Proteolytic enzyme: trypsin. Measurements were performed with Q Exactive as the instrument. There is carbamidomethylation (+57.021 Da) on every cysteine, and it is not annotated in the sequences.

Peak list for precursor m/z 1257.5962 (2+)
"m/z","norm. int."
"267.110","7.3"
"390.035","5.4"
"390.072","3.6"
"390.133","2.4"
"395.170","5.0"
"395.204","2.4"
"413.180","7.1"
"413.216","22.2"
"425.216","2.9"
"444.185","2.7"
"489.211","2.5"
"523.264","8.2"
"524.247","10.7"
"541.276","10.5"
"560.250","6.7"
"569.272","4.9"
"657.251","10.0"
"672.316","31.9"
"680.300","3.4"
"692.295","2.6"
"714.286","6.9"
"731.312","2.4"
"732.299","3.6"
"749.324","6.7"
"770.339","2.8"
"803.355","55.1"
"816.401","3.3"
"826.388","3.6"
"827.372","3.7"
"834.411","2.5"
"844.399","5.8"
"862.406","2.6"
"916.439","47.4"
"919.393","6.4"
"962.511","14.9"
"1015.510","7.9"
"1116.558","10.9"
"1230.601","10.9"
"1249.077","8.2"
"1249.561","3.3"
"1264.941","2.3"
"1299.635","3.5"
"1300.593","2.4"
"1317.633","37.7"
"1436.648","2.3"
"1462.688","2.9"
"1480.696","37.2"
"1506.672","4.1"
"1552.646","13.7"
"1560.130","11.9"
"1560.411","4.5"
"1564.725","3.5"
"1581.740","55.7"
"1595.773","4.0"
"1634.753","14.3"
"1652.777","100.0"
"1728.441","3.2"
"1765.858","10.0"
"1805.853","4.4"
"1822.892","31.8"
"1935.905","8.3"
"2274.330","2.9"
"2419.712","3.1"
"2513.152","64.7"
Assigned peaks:
413.216  y3 +HEK
541.276  y4 +Q
672.316  y5 +M
803.355  y6 +M
916.439  y7 +I
1015.510  y8 +V
1116.558  y9 +T
1230.601  y10 +N
1317.633  y11 +S
1480.696  y12 +Y
1581.740  y13 +T
1652.777  y14 +A
1765.858  y15 +I
1822.892  y16 +G
692.295  b8
749.324  b9 +G
862.406  b10 +I
395.204  y3-H2O
523.264  y4-H2O
524.247  y4-NH3
1299.635  y11-H2O
1300.593  y11-NH3
1462.688  y12-H2O
1564.725  y13-NH3
1634.753  y14-H2O
1805.853  y16-NH3
489.211  b6-H2O
560.250  b7-H2O
731.312  b9-H2O
732.299  b9-NH3
844.399  b10-H2O
834.411  a10
1249.077  parent-NH3++
267.110  internal-HE
395.170  internal-QHE
Candidate: FTGSGGANGIATYSNTVIMMQHEK (prob. 0.99)
Modifications: none
Matched intensity: 73%
Cleavages seen: 14 of 23
Observed mass: 2513.178 Da